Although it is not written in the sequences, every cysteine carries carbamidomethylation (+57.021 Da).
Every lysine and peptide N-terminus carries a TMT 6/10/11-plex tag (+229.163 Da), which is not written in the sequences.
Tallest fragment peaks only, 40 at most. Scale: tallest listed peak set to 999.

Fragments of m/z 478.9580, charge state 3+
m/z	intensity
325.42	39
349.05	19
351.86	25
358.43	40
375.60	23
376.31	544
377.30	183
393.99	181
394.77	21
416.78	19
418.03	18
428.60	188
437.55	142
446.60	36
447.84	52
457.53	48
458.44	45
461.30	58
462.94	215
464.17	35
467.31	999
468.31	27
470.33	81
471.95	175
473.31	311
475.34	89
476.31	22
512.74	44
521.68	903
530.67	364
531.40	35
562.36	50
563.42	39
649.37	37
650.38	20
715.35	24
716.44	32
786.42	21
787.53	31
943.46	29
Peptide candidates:
1. LEATAASSVK - high
PTMs: only the fixed ones; Chemical formula: C57[13C]8H113N13[15N]2O20; Matched intensity: 39%; Protein: Anillin (ANLN, Q9NQW6); Protein positions: 134-143; Taxon: Homo sapiens; Precursor neutral mass: 1433.852 Da
Fragment annotation: [(376.31, "y1"), (530.67, "b9^2"), (428.60, "b7-H2O^2 or b7-NH3^2"), (377.30, "y1 isotope"), (393.99, "b6^2"), (471.95, "b8-H2O^2"), (437.55, "b7^2"), (475.34, "y2"), (562.36, "y3"), (649.37, "y4"), (715.35, "b5"), (476.31, "y2 isotope"), (786.42, "b6"), (650.38, "y4 isotope")]

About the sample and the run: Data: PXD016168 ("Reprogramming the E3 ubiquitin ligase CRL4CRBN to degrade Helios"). Organism(s): Homo sapiens. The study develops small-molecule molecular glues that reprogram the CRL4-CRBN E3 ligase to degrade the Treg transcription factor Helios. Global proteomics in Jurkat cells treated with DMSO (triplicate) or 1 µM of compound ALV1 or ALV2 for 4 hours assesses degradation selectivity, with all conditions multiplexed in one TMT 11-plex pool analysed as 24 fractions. Conditions of this sample: run type: fraction series; strain: Jurkat; material: cells; health: T-cell acute lymphoblastic leukemia cell line; time: 4 hours; tmt channels: vehicle (DMSO) x3, ALV1 1 µM, ALV2 1 µM; fraction: 1. Protease: trypsin. The spectra come from Orbitrap Fusion Lumos, and fragmentation was by CID. Fragment masses are of low resolution, good to about 0.5 m/z.